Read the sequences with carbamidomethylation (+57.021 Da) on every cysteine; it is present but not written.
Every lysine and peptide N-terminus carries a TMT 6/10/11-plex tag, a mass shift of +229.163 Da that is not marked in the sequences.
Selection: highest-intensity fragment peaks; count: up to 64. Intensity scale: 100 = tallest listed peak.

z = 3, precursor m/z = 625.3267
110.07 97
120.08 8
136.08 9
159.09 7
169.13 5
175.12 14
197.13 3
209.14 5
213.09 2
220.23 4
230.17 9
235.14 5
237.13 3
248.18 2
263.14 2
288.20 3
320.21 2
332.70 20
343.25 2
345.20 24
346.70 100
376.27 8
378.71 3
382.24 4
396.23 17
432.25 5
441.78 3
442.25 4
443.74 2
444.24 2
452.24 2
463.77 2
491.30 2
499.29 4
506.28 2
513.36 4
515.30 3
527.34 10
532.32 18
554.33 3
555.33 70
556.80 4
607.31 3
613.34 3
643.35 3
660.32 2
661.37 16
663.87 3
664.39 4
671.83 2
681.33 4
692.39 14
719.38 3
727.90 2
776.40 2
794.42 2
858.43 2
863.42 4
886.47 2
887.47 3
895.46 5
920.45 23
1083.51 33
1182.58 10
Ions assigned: y1 +R at 175.12, y2 +I at 288.20, y4 +PF at 532.32, y5 +E at 661.37, y6 +D at 776.40, y7 +S at 863.42, y8 +G at 920.45, y9 +Y at 1083.51, y10 +V at 1182.58, y11^2+ +H at 660.32, b1 +D at 345.20, b2 +P at 442.25, b3 +L at 555.33, b4 +H at 692.39, b4^2+ at 346.70, b5^2+ +V at 396.23, b7^2+ +YG at 506.28, b9^2+ +SD at 607.31, b10^2+ +E at 671.83, y4-NH3 at 515.30, y5-H2O at 643.35, a3 at 527.34, int(HV-CO) at 209.14, int(VY-CO) at 235.14, int(HV) at 237.13, int(VY) at 263.14, immonium H at 110.07, immonium F at 120.08, immonium Y at 136.08, intact tag at 230.17
Top candidate: DPLHVYGSDEPFIR [0.99]
Mods: only the fixed ones | Monoisotopic mass: 1872.9573 Da | Error: +0.5 ppm | Matched intensity: 80% | Bonds covered: 12 of 13 | Neutral mass: 1872.958 Da | Stretches of unproven order: P11-F12

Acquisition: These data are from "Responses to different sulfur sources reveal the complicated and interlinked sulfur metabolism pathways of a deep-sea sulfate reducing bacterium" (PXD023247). Species sampled: Oceanidesulfovibrio marinus. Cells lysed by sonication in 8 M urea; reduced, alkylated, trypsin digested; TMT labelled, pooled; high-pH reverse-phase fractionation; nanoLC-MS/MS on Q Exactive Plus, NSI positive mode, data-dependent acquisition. The sample: run type: fraction series; strain: CS1; material: cells. The proteins had been digested by trypsin. The peptide ions were fragmented by HCD; the mass spectrometer was Q Exactive Plus.